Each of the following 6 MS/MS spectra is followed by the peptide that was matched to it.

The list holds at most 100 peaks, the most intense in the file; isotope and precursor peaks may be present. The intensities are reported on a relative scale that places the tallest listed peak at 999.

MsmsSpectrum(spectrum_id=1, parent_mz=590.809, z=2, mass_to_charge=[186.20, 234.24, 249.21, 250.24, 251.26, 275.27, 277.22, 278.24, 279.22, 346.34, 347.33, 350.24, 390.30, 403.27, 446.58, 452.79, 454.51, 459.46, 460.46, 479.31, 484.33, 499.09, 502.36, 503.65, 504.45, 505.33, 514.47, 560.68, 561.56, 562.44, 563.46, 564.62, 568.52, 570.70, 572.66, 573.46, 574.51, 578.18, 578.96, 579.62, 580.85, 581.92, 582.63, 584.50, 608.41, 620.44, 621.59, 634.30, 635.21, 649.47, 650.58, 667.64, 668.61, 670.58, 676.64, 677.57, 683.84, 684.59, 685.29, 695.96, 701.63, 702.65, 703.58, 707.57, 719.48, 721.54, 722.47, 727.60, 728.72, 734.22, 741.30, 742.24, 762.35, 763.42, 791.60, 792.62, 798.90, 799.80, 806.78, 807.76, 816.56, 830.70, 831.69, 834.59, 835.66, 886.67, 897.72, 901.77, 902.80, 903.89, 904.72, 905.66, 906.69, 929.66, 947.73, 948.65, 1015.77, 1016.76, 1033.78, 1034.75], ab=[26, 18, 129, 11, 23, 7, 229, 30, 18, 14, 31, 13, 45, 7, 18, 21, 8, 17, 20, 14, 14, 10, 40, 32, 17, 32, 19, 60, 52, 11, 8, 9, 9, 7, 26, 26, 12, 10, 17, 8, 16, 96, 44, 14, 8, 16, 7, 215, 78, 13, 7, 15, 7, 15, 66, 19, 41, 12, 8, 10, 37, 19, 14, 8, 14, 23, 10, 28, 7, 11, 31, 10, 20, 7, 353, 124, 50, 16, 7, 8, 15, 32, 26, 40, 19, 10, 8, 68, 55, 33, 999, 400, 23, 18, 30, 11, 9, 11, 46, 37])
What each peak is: 347.33 -> y3, 676.64 -> y6, 791.60 -> y7, 904.72 -> y8, 1033.78 -> y9, 277.22 -> b2, 390.30 -> b3, 505.33 -> b4, 721.54 -> b6, 834.59 -> b7, 947.73 -> b8, 249.21 -> a2, 581.92 -> precursor-H2O^2, 677.57 -> y6 isotope, 722.47 -> b6 isotope, 792.62 -> y7 isotope, 835.66 -> b7 isotope, 905.66 -> y8 isotope, 948.65 -> b8 isotope
Interpretation: FEIDDTILSK (confidence 0.99)

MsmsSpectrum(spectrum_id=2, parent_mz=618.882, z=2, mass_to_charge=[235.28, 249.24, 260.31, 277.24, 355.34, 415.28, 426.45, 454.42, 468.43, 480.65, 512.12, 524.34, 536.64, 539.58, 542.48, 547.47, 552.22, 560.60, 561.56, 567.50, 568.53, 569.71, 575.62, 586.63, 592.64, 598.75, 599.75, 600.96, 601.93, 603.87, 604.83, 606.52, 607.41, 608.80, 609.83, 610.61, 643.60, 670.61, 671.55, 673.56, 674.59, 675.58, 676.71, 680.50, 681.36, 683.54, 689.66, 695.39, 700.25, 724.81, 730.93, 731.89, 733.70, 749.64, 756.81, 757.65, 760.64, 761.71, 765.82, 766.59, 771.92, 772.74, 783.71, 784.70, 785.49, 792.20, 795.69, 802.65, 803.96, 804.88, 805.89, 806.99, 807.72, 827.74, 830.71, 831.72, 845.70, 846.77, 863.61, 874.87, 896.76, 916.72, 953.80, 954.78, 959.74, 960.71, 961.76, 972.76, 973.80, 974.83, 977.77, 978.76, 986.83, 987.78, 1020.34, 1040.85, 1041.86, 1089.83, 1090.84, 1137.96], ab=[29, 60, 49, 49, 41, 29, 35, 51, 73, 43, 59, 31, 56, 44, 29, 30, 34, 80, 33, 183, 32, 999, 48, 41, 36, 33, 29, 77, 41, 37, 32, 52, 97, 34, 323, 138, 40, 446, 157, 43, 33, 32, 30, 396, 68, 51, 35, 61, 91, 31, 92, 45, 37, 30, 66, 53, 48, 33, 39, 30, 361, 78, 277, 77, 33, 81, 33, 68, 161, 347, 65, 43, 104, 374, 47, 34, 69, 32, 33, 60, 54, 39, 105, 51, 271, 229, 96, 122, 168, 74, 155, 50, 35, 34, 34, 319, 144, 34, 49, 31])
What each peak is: 260.31 -> y2, 670.61 -> y6, 783.71 -> y7, 896.76 -> y8, 953.80 -> y9, 1040.85 -> y10, 569.71 -> y11^2, 454.42 -> b5, 567.50 -> b6, 977.77 -> b10, 1090.84 -> b11, 830.71 -> b9-H2O, 959.74 -> b10-H2O, 426.45 -> a5, 609.83 -> precursor-H2O^2, 568.53 -> b6 isotope, 671.55 -> y6 isotope, 784.70 -> y7 isotope, 954.78 -> y9 isotope, 978.76 -> b10 isotope, 1041.86 -> y10 isotope
Interpretation: VPSGLLPALELK (confidence 0.99)

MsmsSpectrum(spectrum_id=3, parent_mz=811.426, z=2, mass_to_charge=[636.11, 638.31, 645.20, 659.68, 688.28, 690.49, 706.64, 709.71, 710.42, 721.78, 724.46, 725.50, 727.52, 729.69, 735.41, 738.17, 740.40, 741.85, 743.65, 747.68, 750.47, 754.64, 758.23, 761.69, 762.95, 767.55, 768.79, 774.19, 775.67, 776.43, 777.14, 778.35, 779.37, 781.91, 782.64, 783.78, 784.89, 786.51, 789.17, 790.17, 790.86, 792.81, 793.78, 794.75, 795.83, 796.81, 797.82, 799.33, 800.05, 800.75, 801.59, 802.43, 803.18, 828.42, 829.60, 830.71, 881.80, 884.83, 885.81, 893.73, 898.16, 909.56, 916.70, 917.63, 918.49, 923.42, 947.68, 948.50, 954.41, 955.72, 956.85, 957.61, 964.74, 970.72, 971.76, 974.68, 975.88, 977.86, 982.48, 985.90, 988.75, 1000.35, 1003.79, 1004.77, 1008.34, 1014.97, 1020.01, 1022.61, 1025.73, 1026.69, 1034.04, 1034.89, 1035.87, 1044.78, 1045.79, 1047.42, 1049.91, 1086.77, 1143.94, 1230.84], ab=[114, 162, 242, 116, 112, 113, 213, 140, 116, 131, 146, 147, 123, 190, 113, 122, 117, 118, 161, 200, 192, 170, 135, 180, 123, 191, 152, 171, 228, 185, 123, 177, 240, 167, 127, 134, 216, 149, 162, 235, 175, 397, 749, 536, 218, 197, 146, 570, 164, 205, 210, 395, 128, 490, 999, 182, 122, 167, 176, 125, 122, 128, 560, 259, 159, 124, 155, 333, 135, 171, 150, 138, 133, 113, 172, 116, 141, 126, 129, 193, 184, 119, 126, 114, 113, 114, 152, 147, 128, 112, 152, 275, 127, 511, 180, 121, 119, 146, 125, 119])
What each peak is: 829.60 -> y7, 916.70 -> y8, 1044.78 -> y9, 1230.84 -> y11, 706.64 -> b6, 1086.77 -> b10, 802.43 -> precursor-H2O^2, 830.71 -> y7 isotope, 917.63 -> y8 isotope, 1045.79 -> y9 isotope
Interpretation: FMLSVQSPPVYTPR (confidence 0.99)

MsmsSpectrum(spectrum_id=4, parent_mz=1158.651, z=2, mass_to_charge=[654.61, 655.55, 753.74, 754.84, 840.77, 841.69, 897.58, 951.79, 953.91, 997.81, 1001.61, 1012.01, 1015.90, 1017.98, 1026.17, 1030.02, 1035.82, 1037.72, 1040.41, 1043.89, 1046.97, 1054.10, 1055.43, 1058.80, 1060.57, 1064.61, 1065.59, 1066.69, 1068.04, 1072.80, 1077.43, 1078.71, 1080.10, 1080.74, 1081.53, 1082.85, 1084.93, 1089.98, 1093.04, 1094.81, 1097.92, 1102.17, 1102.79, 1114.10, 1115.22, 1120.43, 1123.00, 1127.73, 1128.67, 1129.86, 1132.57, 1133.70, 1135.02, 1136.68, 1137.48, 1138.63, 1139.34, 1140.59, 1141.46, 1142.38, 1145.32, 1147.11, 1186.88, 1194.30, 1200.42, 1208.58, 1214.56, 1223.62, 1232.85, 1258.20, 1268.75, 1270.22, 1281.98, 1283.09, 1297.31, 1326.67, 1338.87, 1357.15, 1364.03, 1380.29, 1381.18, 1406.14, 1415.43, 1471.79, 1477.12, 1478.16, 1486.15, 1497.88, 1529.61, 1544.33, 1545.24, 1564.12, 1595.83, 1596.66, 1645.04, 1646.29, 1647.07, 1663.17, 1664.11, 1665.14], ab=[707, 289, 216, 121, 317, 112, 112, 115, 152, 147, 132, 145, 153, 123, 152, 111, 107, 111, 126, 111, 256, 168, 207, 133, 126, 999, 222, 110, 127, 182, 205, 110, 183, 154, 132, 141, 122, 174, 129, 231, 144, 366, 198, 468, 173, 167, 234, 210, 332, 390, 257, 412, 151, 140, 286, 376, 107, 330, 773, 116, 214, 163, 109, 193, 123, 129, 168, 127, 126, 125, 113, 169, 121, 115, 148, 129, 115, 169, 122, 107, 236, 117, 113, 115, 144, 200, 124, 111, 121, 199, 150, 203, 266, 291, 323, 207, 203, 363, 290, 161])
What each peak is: 654.61 -> y6, 753.74 -> y7, 840.77 -> y8, 953.91 -> y9, 1281.98 -> y12, 1381.18 -> y13, 1136.68 -> b11, 1663.17 -> b16, 1645.04 -> b16-H2O, 1035.82 -> y20^2 or b10, 655.55 -> y6 isotope, 754.84 -> y7 isotope, 841.69 -> y8 isotope, 1283.09 -> y12 isotope, 1664.11 -> b16 isotope
Interpretation: DMEGAAVVYVTNLLSVPAILLK (confidence 0.90)

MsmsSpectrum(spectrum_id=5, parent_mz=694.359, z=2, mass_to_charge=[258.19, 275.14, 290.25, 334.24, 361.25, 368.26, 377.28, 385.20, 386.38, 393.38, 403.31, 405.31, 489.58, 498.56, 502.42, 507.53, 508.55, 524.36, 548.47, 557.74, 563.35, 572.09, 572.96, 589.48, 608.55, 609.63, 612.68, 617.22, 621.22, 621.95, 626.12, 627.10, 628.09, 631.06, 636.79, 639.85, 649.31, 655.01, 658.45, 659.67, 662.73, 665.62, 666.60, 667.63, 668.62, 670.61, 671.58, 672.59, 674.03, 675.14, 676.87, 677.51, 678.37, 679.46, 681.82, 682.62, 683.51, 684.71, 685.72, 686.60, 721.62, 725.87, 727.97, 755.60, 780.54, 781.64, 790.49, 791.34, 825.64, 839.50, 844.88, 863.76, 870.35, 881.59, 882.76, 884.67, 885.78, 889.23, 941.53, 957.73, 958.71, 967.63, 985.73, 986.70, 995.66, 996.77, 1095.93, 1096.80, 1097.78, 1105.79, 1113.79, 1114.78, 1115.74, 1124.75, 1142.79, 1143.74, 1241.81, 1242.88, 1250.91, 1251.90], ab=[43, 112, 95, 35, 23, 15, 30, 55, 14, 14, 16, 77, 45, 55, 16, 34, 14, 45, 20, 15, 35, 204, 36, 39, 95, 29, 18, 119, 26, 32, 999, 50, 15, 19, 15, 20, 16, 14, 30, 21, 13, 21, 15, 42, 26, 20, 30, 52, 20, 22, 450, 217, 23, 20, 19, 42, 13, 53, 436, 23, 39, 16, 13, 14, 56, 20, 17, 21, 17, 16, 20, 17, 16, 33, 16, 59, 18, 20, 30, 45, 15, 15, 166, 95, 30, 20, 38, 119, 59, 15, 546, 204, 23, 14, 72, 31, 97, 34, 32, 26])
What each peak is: 507.53 -> y4, 608.55 -> y5, 721.62 -> y6, 884.67 -> y7, 985.73 -> y8, 1113.79 -> y9, 1250.91 -> y10, 626.12 -> y10^2, 275.14 -> b2, 780.54 -> b6, 881.59 -> b7, 995.66 -> b8, 1142.79 -> b9, 572.09 -> b9^2, 1241.81 -> b10, 1096.80 -> y9-NH3, 617.22 -> y10-H2O^2, 685.72 -> precursor-H2O^2, 508.55 -> y4 isotope, 609.63 -> y5 isotope, 781.64 -> b6 isotope, 882.76 -> b7 isotope, 885.78 -> y7 isotope, 986.70 -> y8 isotope, 996.77 -> b8 isotope, 1097.78 -> y9-NH3 isotope, 1114.78 -> y9 isotope, 1143.74 -> b9 isotope, 1242.88 -> b10 isotope, 1251.90 -> y10 isotope
Interpretation: HHQTYITNFVK (confidence 0.99)

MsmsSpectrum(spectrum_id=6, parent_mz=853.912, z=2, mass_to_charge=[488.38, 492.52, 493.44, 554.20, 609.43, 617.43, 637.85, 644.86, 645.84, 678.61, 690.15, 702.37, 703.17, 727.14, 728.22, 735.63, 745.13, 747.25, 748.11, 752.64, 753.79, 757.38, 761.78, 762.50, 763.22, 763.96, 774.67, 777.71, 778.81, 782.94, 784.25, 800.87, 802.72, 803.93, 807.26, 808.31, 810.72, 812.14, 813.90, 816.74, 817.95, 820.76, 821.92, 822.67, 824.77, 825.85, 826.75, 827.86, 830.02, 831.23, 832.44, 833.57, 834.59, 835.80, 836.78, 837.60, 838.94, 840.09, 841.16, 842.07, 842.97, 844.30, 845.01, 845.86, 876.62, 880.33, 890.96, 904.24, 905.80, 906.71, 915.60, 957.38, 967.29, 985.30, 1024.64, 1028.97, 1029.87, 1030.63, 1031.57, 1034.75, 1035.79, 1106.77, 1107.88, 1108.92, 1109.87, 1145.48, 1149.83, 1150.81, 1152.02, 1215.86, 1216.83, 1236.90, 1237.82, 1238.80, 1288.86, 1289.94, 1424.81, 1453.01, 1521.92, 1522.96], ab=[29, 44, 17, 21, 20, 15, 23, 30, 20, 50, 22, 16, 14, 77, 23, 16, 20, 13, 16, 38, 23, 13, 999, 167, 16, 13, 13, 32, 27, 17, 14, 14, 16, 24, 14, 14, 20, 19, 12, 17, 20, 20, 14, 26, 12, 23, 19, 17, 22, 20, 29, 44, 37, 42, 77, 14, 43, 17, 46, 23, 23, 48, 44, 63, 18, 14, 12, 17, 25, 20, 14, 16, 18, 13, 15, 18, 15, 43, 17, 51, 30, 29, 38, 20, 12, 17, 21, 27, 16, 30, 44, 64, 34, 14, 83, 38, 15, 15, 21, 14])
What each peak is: 492.52 -> y4, 678.61 -> y6, 777.71 -> y7, 905.80 -> y8, 1034.75 -> y9, 1149.83 -> y10, 1236.90 -> y11, 1521.92 -> y14, 761.78 -> y14^2, 1215.86 -> b12, 493.44 -> y4 isotope, 1035.79 -> y9 isotope, 1237.82 -> y11 isotope, 1522.96 -> y14 isotope
Interpretation: GKPGMSDEQVADFVAR (confidence 0.99)

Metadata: The sample originates from Selaginella moellendorffii. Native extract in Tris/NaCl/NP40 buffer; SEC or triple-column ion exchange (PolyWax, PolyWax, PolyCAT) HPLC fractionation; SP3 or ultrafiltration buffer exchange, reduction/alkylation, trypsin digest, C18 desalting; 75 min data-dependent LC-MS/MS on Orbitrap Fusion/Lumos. The enzyme used for digestion was trypsin. The instrument was Orbitrap Fusion Lumos. Low-resolution MS/MS; allow 0.5 m/z on fragment masses.